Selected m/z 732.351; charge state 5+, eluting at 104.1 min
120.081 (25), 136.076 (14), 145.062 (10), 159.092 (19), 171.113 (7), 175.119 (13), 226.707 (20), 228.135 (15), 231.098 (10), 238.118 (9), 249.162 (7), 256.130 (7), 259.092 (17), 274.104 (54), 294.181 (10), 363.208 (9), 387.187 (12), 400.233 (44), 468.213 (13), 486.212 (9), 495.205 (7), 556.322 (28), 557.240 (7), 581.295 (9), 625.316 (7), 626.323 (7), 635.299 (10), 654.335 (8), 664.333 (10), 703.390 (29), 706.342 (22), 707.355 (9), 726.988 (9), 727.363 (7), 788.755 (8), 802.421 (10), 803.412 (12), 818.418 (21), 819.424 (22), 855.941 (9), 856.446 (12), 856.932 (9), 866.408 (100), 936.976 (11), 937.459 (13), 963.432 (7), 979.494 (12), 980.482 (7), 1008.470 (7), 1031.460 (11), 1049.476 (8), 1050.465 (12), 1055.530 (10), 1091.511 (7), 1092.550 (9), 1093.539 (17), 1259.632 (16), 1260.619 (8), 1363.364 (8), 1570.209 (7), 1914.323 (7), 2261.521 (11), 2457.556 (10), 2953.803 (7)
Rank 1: SGEIPSEQHPGASASPPC(+57.02)ASPPVSAPASWDFGVPQR (90%)
Mods: carbamidomethylation on C18; Chemical formula: C159H237N45O53S; Explained intensity: 39%; Bond coverage: 11 of 35; From protein: Homeobox protein DLX-2 (DLX2, Q07687); Protein positions: 213-248; Species: Homo sapiens; Observed mass: 3656.719 Da; Order taken from the database: S1-G2, P5-S20, P21-A25, P26-A27, S28-W29, G32-V33, P34-Q35
Annotation: 175.119 (y1+); 400.233 (y3+); 556.322 (y5+); 703.390 (y6+); 818.418 (y7+); 1091.511 (y9+); 1259.632 (y11+); 855.941 (y16++); 145.062 (b2+); 274.104 (b3+); 387.187 (b4+); 238.118 (internal-ASP-H2O); 256.130 (internal-ASP); 294.181 (internal-PPV); 557.240 (internal-PASWD); 120.081 (imm. F); 159.092 (imm. W); 819.424 (y7+ isotope); 856.446 (y16++ isotope)

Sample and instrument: Species of origin: Homo sapiens. Conditions of this sample: strain: HEK293T; material: nuclear extract; extract: pull-down with biotinylated G4-containing core promoter DNA; treatment: vehicle (DMSO). For digestion, trypsin was used. The instrument in this experiment was Orbitrap Exploris 480; ions were fragmented by HCD.